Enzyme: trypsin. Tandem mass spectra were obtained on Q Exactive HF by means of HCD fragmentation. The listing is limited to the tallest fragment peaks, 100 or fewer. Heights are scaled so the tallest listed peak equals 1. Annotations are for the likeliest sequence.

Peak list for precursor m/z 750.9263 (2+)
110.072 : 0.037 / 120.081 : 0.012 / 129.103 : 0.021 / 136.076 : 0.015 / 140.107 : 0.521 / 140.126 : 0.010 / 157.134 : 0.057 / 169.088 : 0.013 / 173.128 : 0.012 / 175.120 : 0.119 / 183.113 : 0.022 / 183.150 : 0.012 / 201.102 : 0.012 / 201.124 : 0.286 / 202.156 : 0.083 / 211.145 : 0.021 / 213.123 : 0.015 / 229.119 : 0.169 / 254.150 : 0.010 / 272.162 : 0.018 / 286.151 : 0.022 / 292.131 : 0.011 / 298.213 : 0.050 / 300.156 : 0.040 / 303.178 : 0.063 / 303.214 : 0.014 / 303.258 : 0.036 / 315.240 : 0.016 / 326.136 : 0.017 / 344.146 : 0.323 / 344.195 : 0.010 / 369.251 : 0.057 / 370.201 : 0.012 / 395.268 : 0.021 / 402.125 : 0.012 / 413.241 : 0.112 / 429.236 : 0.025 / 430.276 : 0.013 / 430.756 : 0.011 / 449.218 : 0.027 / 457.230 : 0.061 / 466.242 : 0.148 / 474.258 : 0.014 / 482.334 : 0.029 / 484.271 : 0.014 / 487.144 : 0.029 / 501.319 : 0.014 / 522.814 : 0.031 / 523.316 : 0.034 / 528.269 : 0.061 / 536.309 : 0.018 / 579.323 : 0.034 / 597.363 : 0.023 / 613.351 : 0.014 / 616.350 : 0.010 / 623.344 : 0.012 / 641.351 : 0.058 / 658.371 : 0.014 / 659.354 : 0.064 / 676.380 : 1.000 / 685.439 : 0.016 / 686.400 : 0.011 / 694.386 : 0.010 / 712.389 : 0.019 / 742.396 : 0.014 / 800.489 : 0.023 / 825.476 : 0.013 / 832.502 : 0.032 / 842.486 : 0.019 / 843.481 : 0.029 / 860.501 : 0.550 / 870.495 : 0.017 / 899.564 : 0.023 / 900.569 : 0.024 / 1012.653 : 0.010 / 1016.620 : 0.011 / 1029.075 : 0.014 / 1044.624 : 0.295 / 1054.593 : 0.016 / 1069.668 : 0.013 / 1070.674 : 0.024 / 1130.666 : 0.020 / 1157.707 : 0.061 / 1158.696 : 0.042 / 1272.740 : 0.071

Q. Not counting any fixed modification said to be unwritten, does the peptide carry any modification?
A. Yes, it bears propionylation on K5 and propionylation on K6.

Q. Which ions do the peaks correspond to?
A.
m/z 175.120: y1
m/z 303.178: y2
m/z 466.242: y3
m/z 579.323: y4
m/z 676.380: y5
m/z 860.501: y6
m/z 430.756: y6++
m/z 1044.624: y7
m/z 522.814: y7++
m/z 1157.707: y8
m/z 1272.740: y9
m/z 229.119: b2
m/z 344.146: b3
m/z 457.230: b4
m/z 641.351: b5
m/z 825.476: b6
m/z 413.241: b6++
m/z 286.151: y2-NH3
m/z 449.218: y3-NH3
m/z 659.354: y5-NH3
m/z 843.481: y6-NH3
m/z 326.136: b3-H2O
m/z 623.344: b5-H2O
m/z 201.124: a2
m/z 429.236: a4
m/z 183.150: PI-CO internal
m/z 211.145: PI internal
m/z 292.131: YQ internal
m/z 298.213: LK(prop) internal
m/z 369.251: K(prop)K(prop) internal
m/z 395.268: K(prop)PI internal
m/z 482.334: LK(prop)K(prop) internal
m/z 597.363: DLK(prop)K(prop) internal
m/z 136.076: Imm-Y
m/z 523.316: y7++ 13C

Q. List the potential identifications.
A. DLDLK(prop)K(prop)PIYQR, strong

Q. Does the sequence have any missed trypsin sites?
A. There are none.

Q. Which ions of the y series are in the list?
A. y1, y2, y3, y4, y5, y6, y7, y8 and y9.

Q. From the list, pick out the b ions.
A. b2, b3, b4, b5 and b6.